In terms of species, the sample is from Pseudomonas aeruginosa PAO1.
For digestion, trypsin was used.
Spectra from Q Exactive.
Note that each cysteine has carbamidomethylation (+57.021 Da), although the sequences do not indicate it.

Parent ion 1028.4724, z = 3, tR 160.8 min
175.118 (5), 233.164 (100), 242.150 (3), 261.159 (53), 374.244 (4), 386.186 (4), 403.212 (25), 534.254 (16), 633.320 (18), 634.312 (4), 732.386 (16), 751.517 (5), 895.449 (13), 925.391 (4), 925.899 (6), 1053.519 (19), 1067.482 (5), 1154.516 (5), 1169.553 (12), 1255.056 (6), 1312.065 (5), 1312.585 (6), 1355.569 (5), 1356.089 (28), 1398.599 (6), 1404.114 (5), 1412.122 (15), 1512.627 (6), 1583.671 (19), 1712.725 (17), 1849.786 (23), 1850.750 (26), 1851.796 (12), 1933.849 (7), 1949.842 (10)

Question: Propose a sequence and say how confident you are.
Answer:
1) FILSDSNSSALVHEADNDDSAYVVMPMR, probability 0.99

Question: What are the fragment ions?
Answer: 175.118 is y1, 233.164 is a2, 261.159 is b2, 374.244 is b3, 386.186 is y3-17, 403.212 is y3, 534.254 is y4, 633.320 is y5, 732.386 is y6, 895.449 is y7, 925.391 is y16^2, 925.899 is y16^2 13C, 1053.519 is y9, 1312.065 is y24^2, 1355.569 is y25^2, 1412.122 is y26^2, 1512.627 is y13, 1583.671 is y14, 1712.725 is y15, 1849.786 is y16

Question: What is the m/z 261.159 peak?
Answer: m/z 261.159 is identified as b2, representing the first 2 residues (FI), charge 1+.

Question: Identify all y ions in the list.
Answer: y1, y3, y4, y5, y6, y7, y9, y13, y14, y15, y16, y24, y25 and y26.